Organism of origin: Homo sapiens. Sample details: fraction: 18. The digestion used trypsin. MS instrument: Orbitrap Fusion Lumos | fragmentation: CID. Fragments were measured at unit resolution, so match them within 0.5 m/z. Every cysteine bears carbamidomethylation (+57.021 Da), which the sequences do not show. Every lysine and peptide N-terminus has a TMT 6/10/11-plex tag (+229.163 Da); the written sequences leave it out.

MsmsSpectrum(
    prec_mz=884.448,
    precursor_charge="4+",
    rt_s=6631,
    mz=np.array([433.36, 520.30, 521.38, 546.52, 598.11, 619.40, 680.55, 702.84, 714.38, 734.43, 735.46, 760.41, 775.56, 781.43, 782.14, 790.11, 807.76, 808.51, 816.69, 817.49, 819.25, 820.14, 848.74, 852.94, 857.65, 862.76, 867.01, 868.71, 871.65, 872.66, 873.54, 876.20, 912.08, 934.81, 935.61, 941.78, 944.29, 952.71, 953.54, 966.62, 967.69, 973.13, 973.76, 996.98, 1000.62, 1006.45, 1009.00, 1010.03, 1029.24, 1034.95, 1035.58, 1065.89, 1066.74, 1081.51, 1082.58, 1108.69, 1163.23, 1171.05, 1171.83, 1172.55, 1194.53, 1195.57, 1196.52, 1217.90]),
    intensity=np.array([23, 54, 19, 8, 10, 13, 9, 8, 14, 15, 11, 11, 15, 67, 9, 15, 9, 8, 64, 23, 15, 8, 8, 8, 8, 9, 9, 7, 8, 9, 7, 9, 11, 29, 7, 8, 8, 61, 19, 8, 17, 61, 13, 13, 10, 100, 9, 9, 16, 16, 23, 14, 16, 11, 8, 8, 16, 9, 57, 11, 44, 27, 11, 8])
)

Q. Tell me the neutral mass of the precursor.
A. Taking the proton mass 1.00728 off the m/z and then multiplying by 4 gives 3533.763 Da.

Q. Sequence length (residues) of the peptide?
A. Residues: 25.

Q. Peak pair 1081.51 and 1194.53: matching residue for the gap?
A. The two peaks differ by 113.02; this matches leucine or isoleucine (L/I), residue mass 113.08.

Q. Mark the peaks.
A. y2 +GK 433.36, y3 +S 520.30, y4 +V 619.40, y5 +D 734.43, y6++ +K 546.52, y12++ 952.71, y13++ +I 1009.00, y14++ +N 1065.89, y16++ +PL 1171.05, y16+++ 781.43, b7 966.62, b8 +D 1081.51, b9 +L 1194.53, b11++ +PL 702.84, b13++ +NI 816.69, y3 isotope 521.38, b8 isotope 1082.58, b9 isotope 1195.57

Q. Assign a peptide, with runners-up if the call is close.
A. LM[+15.9949]SSNSTDLPLNIECFM[+15.9949]NDKDVSGK [very strong]

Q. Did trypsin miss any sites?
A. The chain stayed uncut after K20, which makes 1.

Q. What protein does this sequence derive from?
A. Heat shock protein 105 kDa (HSPH1, Q92598), residues 276 to 300.